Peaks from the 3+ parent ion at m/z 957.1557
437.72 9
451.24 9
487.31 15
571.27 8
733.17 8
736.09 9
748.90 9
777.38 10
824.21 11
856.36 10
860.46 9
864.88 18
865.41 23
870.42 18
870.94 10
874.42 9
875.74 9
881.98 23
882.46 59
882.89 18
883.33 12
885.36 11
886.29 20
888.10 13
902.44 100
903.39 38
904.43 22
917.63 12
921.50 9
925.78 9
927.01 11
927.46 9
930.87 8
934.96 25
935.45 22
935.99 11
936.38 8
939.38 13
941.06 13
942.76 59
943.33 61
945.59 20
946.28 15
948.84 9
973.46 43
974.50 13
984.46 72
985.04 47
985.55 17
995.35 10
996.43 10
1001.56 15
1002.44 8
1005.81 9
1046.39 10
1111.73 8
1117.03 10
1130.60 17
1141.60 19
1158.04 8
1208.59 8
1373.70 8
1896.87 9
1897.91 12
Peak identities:
902.44: y8
1001.56: y9
1130.60: y10
1373.70: y12
865.41: y15 2+
1896.87: y17
948.84: y17 2+
874.42: b5
437.72: b5 2+
973.46: b6
487.31: b6 2+
1141.60: b8
571.27: b8 2+
748.90: b11 2+
777.38: b12 2+
870.42: b13 2+
934.96: b14 2+
984.46: b15 2+
903.39: y8 M+1
974.50: b6 M+1
1002.44: y9 M+1
1897.91: y17 M+1
Shortlist: {"(+304.21)-AHFDVVPAPEEGWEVPPFSGLER": 0.90}
Theoretical neutral mass: 2868.4407 Da
Mass error: +1.6 ppm
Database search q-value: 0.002
Cleavage: one end was not made by the enzyme
Order not shown by the fragments: A1-V5, P7-A8, P9-E11, P16-R23

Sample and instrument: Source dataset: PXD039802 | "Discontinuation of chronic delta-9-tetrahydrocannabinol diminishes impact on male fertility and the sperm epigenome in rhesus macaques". Sampled organism(s): Macaca mulatta. Seminal fluid proteins digested on S-Trap micro with trypsin, labelled with TMTpro 18-plex in two plexes with pooled references; 2D reversed-phase fractionation (20 fractions), 140-min LC, Orbitrap Fusion SPS-MS3. Cleavage enzyme: trypsin. The instrument was Orbitrap Fusion. Fragment m/z values are accurate only to about 0.5.